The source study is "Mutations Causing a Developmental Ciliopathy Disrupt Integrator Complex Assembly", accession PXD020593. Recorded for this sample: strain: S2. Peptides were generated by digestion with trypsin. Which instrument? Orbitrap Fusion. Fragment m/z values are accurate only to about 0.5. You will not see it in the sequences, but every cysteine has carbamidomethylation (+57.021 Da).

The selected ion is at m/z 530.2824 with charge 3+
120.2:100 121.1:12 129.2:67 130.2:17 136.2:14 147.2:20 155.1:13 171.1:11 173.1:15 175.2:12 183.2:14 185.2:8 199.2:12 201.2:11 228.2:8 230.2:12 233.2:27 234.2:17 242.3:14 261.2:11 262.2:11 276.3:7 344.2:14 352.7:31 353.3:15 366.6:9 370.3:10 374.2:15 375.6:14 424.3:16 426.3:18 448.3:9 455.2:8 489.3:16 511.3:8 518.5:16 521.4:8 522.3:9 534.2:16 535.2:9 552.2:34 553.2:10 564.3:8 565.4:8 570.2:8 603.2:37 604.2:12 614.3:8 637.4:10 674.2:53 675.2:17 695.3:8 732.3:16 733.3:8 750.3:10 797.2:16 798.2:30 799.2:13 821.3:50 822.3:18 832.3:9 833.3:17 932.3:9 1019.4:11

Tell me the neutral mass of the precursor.
It is 1587.825 Da, since (m/z − 1.00728) × 3 gives that value.

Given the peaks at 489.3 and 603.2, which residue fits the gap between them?
Difference 113.9, in line with asparagine (N) (residue mass 114.0).

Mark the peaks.
147.2 is y1 +K; 374.2 is y3 +NI; 489.3 is y4 +D; 603.2 is y5 +N; 674.2 is y6 +A; 821.3 is y7 +F; 1019.4 is y9 +PT; 695.3 is y12^2+ +LKQ; 201.2 is b2 +EA; 570.2 is b5 +LKQ; 129.2 is y1-18; 424.3 is b4-18; 552.2 is b5-18; 173.1 is a2; 120.2 is immonium F; 553.2 is b5-18 isotope; 604.2 is y5 isotope; 675.2 is y6 isotope; 822.3 is y7 isotope

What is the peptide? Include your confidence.
EALKQPTFANDNIK
Est. probability: 99%
Could also be: none